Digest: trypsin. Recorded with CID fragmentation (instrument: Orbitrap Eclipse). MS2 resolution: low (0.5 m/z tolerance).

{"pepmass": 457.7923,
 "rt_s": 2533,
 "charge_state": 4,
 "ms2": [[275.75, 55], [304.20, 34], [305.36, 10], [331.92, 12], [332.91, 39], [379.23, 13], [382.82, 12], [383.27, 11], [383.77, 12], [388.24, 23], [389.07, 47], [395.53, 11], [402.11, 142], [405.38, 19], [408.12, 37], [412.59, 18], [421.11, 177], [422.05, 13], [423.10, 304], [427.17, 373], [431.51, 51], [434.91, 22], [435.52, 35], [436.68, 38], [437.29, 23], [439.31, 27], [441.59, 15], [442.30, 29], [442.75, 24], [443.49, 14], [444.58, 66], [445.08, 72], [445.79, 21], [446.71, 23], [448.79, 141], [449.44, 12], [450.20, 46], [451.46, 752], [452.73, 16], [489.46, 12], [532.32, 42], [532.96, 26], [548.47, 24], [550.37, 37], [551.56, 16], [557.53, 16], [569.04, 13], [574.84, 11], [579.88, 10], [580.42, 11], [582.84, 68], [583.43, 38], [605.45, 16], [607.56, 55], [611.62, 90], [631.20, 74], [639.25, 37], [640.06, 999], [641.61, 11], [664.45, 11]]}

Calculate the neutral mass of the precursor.
With 1.00728 as the proton mass, (m/z − 1.00728) × 4 = 1827.140 Da.

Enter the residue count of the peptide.
10 amino acid residues.

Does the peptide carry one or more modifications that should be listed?
Yes, modified as follows: a TMTpro tag on the N-terminus, a TMTpro tag on K1 and a TMTpro tag on K10.

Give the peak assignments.
y1 +K[+304.2071] (451.46), y2 +V (550.37), y3 +G (607.56), b3++ +[+304.2071]-K[+304.2071]SA (448.79), b7++ (611.62), b8++ +G (640.06), y2 13C (551.56)

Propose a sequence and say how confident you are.
[+304.2071]-K[+304.2071]SAPATGGVK[+304.2071] [firm]

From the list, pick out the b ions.
b3, b7 and b8.